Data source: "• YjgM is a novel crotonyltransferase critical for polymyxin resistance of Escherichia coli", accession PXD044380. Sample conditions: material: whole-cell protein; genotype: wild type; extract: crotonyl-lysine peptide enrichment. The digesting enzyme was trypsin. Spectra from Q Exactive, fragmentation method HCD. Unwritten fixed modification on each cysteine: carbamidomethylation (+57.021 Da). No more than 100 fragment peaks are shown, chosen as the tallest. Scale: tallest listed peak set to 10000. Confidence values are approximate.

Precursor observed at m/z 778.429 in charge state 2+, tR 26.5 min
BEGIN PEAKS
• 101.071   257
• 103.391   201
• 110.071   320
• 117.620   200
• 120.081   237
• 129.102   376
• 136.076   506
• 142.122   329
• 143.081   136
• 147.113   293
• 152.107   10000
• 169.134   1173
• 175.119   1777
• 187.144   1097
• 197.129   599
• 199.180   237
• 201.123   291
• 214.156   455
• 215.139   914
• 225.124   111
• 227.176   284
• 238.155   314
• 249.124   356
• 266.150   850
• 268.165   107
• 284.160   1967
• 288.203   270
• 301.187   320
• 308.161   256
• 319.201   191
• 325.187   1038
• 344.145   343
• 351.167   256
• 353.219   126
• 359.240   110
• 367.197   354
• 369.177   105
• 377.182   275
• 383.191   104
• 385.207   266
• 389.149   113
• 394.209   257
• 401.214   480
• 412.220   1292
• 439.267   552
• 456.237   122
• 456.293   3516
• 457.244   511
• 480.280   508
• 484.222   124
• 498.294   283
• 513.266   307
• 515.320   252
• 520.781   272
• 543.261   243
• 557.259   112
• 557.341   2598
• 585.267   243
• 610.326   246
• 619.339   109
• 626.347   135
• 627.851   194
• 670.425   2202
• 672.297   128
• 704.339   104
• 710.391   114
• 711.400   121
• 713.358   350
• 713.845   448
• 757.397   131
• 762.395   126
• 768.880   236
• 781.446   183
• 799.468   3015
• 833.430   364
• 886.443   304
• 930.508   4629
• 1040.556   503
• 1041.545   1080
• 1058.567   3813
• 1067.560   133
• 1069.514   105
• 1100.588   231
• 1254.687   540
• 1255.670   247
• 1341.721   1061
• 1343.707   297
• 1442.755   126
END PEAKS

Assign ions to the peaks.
{"y1 +R": 175.119, "y2 +I": 288.203, "y3 +A": 359.240, "y4 +P": 456.293, "y5 +T": 557.341, "y6 +I": 670.425, "y7 +E": 799.468, "y8 +M": 930.508, "y9 +Q": 1058.567, "y10 +K[+68.0262]": 1254.687, "y10++": 627.851, "y11 +S": 1341.721, "y12 +T": 1442.755, "b2 +IT": 215.139, "b4 +SK[+68.0262]": 498.294, "b5 +Q": 626.347, "b6 +M": 757.397, "b7 +E": 886.443, "y4-NH3": 439.267, "y8-NH3++": 457.244, "y9-H2O": 1040.556, "y9-NH3": 1041.545, "y9-H2O++": 520.781, "y10-NH3++": 619.339, "b2-H2O": 197.129, "b3-H2O": 284.160, "b4-H2O": 480.280, "a2": 187.144, "internal K[+68.0262]Q": 325.187, "internal TSK[+68.0262]-H2O": 367.197, "internal TSK[+68.0262]": 385.207, "internal QME": 389.149, "internal SK[+68.0262]Q-H2O": 394.209, "internal SK[+68.0262]Q": 412.220, "internal TSK[+68.0262]Q": 513.266, "internal SK[+68.0262]QM": 543.261, "internal K[+68.0262]QME": 585.267, "immonium Q": 101.071}

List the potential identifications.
{"ITSK[+68.0262]QMEITPAIR": 0.90}

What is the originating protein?
Ribosome-associated factor Y (yfiA, P0AD51), residues 5 to 17.